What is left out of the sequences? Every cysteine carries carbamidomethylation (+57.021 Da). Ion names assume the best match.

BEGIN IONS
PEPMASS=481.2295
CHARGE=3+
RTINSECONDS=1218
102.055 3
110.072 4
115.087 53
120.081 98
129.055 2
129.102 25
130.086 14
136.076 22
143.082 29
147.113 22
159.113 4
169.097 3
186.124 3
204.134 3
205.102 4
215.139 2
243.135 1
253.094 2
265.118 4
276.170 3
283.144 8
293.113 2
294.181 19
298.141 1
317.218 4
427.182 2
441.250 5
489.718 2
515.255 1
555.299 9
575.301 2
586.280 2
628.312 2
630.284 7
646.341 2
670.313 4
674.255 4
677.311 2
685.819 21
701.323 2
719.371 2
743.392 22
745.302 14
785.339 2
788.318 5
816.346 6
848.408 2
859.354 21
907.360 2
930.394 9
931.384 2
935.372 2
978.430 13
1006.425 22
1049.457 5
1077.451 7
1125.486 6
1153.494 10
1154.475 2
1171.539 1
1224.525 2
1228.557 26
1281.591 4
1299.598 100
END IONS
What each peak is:
y1 +K: 147.11
y2 +F: 294.18
y3 +F: 441.25
y4 +N: 555.30
y5 +D: 670.31
y6 +D: 785.34
y9 +RTE: 1171.54
y10 +G: 1228.56
y11 +A: 1299.60
y12²⁺ +A: 685.82
b2 +AA: 143.08
y1-H2O: 129.10
y1-NH3: 130.09
y2-H2O: 276.17
y11-H2O: 1281.59
y12-NH3²⁺: 677.31
a2: 115.09
a3: 186.12
immonium E: 102.06
immonium F: 120.08
Peptide candidates:
- AAAGRTEDDNFFK	firm
Monoisotopic mass: 1440.6634 Da
Precursor mass error: +2.3 ppm
Explained intensity: 65%
Backbone bonds with an ion: 10 of 12
Neutral mass: 1440.667 Da
Residues the ladder does not order: R5-E7

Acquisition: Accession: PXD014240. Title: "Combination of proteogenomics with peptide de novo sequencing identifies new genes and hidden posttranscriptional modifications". The sample was sourced from Sordaria macrospora. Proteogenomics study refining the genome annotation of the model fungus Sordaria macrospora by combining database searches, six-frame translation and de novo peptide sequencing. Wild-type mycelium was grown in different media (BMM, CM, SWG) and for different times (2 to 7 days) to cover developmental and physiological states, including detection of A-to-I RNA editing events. Sample conditions: strain: R19027 (wild type); genotype: wild type; genome: PRJNA391581; material: mycelium; time: 7 days; medium: BMM liquid medium; method: trypsin digestion, pH 8. Cleaved with trypsin.